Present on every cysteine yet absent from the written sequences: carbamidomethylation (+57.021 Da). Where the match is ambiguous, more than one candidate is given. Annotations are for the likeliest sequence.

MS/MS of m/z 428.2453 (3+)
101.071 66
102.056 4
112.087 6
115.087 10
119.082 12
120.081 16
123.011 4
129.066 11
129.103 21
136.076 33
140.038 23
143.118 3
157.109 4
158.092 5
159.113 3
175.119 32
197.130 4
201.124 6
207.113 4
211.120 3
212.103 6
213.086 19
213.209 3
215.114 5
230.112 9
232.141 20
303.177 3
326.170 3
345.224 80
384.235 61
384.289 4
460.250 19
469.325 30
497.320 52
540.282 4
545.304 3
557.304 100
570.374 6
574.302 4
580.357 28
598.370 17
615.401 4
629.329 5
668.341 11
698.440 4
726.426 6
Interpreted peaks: y1 +R at 175.119, y2 +G at 232.141, y3 +I at 345.224, y4 +D at 460.250, y5 +P at 557.304, b4 at 384.235, b5 +L at 497.320, b6 +T at 598.370, b7 +Q at 726.426, y1-H2O at 157.109, y1-NH3 at 158.092, y2-NH3 at 215.114, y5-NH3 at 540.282, y6-NH3 at 668.341, b2-NH3 at 211.120, b6-H2O at 580.357, a5 at 469.325, a6 at 570.374, int(TQ-H2O) at 212.103, int(PD) at 213.086, int(TQ) at 230.112, int(PDI) at 326.170, imm Q at 101.071, imm R-NH3 at 112.087
Proposed sequence: RAVGLTQPDIGR
Confidence: 50%
Other candidates: RAVGITQPDIGR - 50%
Leucine and isoleucine cannot be told apart here.

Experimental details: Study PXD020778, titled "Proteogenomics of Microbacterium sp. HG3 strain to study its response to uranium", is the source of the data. The sample derives from Microbacterium sp. Proteins were separated by SDS-PAGE, gel bands were excised and digested with trypsin, and peptides were analysed by nanoLC-MS/MS with a 180-min gradient on a Q Exactive HF. Experimental condition: strain: HG3. The enzyme used for digestion was trypsin. The instrument was Q Exactive HF.